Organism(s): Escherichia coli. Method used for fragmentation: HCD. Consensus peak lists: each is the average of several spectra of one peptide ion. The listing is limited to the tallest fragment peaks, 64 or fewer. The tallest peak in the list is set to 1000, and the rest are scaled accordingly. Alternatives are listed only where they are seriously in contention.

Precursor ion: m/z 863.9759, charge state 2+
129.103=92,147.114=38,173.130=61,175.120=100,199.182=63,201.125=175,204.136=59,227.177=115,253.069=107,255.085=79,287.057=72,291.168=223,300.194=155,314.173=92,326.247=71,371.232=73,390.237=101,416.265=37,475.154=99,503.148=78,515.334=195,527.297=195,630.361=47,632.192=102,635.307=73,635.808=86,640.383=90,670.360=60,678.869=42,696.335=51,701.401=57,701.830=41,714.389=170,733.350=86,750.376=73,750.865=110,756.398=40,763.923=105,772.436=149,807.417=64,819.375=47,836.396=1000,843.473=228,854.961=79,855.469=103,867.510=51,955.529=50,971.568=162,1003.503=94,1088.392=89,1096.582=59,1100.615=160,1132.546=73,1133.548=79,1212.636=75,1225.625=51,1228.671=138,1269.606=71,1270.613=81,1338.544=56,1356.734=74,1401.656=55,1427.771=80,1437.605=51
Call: SLVAQQEKAAADVQLR, probability 99%
Mods: none | Share of listed intensity explained: 38% | Bond coverage: 13 of 15 | Protein match: Thiol:disulfide interchange protein DsbA (dsbA, P0AEG4) | Location: 152-167 | Protein's organism: Escherichia coli | Stretches of unproven order: S1-L2, Q14-L15
Peak labels: 175.120 y1, 416.265 y3, 515.334 y4, 630.361 y5, 701.401 y6, 772.436 y7, 843.473 y8, 971.568 y9, 1100.615 y10, 1228.671 y11, 1356.734 y12, 678.869 y12 2+, 1427.771 y13, 714.389 y13 2+, 763.923 y14 2+, 201.125 b2, 300.194 b3, 371.232 b4, 756.398 b7, 955.529 b9, 1212.636 b12, 670.360 y12-NH3 2+, 173.130 a2, 855.469 precursor-NH3 2+